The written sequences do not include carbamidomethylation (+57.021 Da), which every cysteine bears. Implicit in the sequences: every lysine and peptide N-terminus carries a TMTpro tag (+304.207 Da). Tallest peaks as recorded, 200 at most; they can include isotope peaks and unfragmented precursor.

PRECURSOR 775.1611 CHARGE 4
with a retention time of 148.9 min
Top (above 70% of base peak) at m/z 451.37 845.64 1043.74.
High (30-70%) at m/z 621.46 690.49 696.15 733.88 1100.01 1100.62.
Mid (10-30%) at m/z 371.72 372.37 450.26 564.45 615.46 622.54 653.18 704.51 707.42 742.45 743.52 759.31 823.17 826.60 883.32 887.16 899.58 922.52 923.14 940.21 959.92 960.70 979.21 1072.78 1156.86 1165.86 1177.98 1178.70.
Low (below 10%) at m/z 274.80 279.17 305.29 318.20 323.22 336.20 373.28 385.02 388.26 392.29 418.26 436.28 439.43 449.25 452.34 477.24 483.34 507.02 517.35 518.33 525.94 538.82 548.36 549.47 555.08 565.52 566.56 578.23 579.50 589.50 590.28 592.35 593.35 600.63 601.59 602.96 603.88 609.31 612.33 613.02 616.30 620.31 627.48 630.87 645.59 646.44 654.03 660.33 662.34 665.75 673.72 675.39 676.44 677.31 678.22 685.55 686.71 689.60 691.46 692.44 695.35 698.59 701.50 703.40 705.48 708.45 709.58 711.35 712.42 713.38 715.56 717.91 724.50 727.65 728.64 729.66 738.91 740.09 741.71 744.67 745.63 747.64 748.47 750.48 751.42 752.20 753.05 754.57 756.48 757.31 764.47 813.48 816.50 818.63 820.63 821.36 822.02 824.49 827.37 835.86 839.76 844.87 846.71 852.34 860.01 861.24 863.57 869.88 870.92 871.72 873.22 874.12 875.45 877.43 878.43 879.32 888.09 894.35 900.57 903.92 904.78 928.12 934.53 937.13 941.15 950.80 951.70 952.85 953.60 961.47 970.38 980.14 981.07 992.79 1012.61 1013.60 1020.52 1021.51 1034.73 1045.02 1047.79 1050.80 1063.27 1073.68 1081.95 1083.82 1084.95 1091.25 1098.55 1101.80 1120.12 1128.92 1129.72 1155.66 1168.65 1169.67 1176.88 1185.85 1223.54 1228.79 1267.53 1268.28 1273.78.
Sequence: EIEMASEERPPAQALEIMM(+15.99)GLK
Estimated probability: 0.80
Competing matches: EIEMASEERPPAQALEIM(+15.99)MGLK 0.20
The peaks do not settle the modification site.
Protein's organism: Homo sapiens
Measured neutral mass: 3096.615 Da
Labelled peaks under the best match:
| m/z | ion |
|---|---|
| 450.26 | y_5^2+ |
| 451.37 | y_1 |
| 452.34 | y_1 M+1 |
| 564.45 | y_2 |
| 565.52 | y_2 M+1 |
| 621.46 | y_3 |
| 622.54 | y_3 M+1 |
| 676.44 | b_3 |
| 677.31 | b_3 M+1 |
| 690.49 | b_9^2+ |
| 823.17 | b_12^2+ |
| 887.16 | b_13^2+ |
| 899.58 | y_5 |
| 900.57 | y_5 M+1 |
| 922.52 | b_14^2+ |
| 979.21 | b_15^2+ |
| 1043.74 | b_16^2+ |
| 1100.01 | b_17^2+ |
| 1156.86 | b_18-H2O^2+ |
| 1165.86 | b_18^2+ |
| 1223.54 | b_8 |

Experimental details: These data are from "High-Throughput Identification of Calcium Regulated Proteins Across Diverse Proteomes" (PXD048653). The sample was taken from Homo sapiens. Digestion of the proteins employed trypsin. Spectra were recorded on Orbitrap Eclipse using CID fragmentation. Expect fragment mass errors of up to 0.5 m/z.